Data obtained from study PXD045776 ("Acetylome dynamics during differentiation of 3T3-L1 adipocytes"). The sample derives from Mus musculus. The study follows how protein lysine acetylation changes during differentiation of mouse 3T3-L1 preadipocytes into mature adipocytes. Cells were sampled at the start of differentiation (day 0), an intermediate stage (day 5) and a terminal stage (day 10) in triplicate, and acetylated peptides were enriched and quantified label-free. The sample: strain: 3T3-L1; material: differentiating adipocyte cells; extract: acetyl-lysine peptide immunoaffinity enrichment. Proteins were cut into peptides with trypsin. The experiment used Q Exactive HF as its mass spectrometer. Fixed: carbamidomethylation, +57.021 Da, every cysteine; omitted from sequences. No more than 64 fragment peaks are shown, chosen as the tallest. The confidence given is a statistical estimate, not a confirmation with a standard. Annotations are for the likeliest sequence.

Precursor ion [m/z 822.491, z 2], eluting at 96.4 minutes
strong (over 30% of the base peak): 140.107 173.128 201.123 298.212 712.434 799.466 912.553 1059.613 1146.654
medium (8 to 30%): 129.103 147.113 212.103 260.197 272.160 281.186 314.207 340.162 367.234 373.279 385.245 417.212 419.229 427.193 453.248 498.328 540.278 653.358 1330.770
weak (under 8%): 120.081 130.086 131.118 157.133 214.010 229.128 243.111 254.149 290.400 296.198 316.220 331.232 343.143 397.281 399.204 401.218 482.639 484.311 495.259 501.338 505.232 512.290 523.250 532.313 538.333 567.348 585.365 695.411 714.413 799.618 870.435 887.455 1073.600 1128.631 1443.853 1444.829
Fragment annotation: y10 at 1146.65, y6 at 712.43, y7 at 799.47, b2 at 201.12, a2 at 173.13, internal LK[Propionyl] at 298.21, y8 at 912.55, y9 at 1059.61, internal PNQ at 340.16, internal LK[Propionyl]S at 385.25, internal PNQI at 453.25, y11 at 1330.77, internal LK[Propionyl]S-H2O at 367.23, internal K[Propionyl]SF at 419.23, internal PN at 212.10, y1 at 147.11, y2 at 260.20, b4 at 498.33, internal SPNQ at 427.19, b3 at 314.21, y3 at 373.28, internal K[Propionyl]S at 272.16, y1-H2O at 129.10, internal K[Propionyl]SF-H2O at 401.22, y4 at 501.34, b6-H2O at 714.41, y12 at 1443.85, y4-NH3 at 484.31, b5-H2O at 567.35, b3-H2O at 296.20, y10-H2O at 1128.63, internal NQ at 243.11, internal VLK[Propionyl] at 397.28, y1-NH3 at 130.09, y6-NH3 at 695.41, b5 at 585.37, internal K[Propionyl]S-H2O at 254.15, imm(F) at 120.08, internal LK[Propionyl]SF at 532.31
Top candidate: TVLK[Propionyl]SFLSPNQILK
Reliability: strong
Theoretical neutral mass: 1642.9658 Da
Bond coverage: 11 of 13
Organism: Mus musculus
Neutral mass: 1642.967 Da